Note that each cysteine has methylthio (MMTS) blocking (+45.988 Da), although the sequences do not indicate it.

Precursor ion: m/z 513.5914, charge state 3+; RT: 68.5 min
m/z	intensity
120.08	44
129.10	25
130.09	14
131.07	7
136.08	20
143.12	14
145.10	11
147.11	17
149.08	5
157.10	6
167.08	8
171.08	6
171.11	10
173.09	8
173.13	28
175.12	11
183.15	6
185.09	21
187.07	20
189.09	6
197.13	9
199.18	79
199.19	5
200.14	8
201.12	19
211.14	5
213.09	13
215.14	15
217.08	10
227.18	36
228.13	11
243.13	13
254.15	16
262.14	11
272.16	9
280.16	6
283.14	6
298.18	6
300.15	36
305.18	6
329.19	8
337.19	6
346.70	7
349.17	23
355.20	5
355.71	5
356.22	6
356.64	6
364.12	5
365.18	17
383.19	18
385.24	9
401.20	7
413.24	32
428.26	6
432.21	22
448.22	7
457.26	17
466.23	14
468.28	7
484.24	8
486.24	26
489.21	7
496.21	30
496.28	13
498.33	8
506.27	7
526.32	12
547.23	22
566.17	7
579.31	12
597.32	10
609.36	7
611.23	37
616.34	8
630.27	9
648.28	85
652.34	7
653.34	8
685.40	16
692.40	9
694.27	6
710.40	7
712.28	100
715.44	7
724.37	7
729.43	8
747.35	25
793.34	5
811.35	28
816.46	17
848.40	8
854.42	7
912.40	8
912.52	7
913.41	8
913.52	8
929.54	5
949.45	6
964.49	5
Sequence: IIEGLTTVTDM[Oxidation]SDK
Certainty: 99%
Mods: oxidation on M11 | Elemental formula: C64H111N15O26S | Precursor mass error: -1.4 ppm | Bonds covered: 12 of 13 | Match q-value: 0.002 | From protein: Uncharacterized protein (MARPO_0112s0050, A0A2R6WC40) | Neutral mass: 1537.752 Da | Order not fixed by the main ion series: none
Peaks accounted for: 712.28 = y6+, 648.28 = y12-NH3++, 199.18 = a2+, 611.23 = y5+, 227.18 = b2+, 300.15 = IEG internal, 413.24 = b4+, 496.21 = y4+, 811.35 = y7+, 129.10 = y1-H2O+, 747.35 = y7-CH4SO+, 349.17 = y3+, 432.21 = y4-CH4SO+, 547.23 = y5-CH4SO+, 147.11 = y1+, 254.15 = GLT-H2O internal, 130.09 = y1-NH3+, 526.32 = b5+, 262.14 = y2+, 272.16 = GLT internal, 385.24 = a4+, 848.40 = y8-CH4SO+, 913.41 = y8+ iso1, 498.33 = a5+, 912.40 = y8+, 710.40 = b7-H2O+, 401.20 = EGLT internal, 609.36 = b6-H2O+, 694.27 = y6-H2O+, 356.64 = y6++, 356.22 = b3+, 949.45 = y9-CH4SO+, 364.12 = TDM[Oxidation] internal, 793.34 = y7-H2O+

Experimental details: Sample: Marchantia polymorpha. Protein digestion was performed with trypsin. Peptides were fragmented with HCD and the spectra were recorded on Orbitrap Exploris 480.